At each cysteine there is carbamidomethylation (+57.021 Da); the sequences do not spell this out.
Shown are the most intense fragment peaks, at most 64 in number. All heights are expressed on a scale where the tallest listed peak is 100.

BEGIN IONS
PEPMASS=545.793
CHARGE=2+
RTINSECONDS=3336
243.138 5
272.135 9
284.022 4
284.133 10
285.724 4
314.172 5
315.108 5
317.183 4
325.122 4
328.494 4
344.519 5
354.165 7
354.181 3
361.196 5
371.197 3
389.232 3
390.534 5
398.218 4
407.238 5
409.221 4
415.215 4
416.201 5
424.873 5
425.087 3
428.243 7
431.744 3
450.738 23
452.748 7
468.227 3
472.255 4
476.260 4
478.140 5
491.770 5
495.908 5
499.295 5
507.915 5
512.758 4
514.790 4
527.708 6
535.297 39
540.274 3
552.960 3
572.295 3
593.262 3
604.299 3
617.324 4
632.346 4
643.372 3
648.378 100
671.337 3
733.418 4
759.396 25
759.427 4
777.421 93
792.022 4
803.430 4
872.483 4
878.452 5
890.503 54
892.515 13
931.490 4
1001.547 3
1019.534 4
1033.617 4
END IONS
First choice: AEIELFVNR (99%)
Monoisotopic mass: 1089.5819 Da; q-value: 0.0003; Protein match: Transmembrane 9 superfamily member (TM9SF2, A0AAA9SD81); Species: Bos taurus
Peaks accounted for: y2-NH3 (272.135), b3 (314.172), y3-NH3 (371.197), y4 (535.297), y5 (648.378), y6 (777.421), y7 (890.503)

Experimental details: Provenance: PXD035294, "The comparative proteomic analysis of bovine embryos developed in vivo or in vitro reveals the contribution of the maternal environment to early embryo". The biological source of the sample is Bos taurus. The digesting enzyme was trypsin. Acquisition was done on timsTOF.